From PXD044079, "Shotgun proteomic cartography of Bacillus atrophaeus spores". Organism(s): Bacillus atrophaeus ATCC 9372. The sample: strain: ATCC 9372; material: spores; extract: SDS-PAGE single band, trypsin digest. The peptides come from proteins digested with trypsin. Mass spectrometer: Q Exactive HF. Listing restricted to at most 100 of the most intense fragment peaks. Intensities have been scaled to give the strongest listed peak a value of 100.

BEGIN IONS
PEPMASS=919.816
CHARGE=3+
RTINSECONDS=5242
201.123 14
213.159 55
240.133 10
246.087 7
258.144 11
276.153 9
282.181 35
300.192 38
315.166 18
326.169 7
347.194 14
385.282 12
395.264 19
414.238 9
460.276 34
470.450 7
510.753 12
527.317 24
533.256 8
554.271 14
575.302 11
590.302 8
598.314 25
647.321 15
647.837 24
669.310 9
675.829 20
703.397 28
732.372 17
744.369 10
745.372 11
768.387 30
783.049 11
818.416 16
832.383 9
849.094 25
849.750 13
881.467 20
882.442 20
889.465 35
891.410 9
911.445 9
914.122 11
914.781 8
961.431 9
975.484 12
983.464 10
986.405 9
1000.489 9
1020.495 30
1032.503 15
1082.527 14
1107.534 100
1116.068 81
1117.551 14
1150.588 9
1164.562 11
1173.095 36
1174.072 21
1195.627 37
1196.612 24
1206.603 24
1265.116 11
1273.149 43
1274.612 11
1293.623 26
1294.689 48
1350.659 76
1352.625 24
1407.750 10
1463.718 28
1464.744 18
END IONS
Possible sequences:
1. IVSINPANKEEVIGSVSMADKDLAEK (0.99)
Mods: none; Theoretical neutral mass: 2756.4266 Da; Protein: 1-pyrroline-5-carboxylate dehydrogenase (rocA, A0ABM5LUC8); Residues: 52-77; Taxon: Bacillus atrophaeus; Observed mass: 2756.426 Da; Order not shown by the fragments: I1-V2, P6-E11, E25-K26
Labelled peaks:
1107.534	y10
1116.068	y21++
1350.659	y13
213.159	b2
1294.689	b12
1273.149	y24++
300.192	b3
1195.627	b11
1173.095	y22++
889.465	y8
282.181	b3-H2O
460.276	y4
1020.495	y9
703.397	y6
1463.718	y14
1293.623	y12
849.094	y24+++
598.314	b11++
527.317	b5
1206.603	y11
675.829	y13++
395.264	b4-H2O
315.166	int SIN
732.372	y14++
818.416	y7
647.321	y12++
347.194	y3
201.123	int SI
554.271	y10++
510.753	y9++
258.144	y2-H2O
1164.562	y22-NH3++
575.302	y5
276.153	y2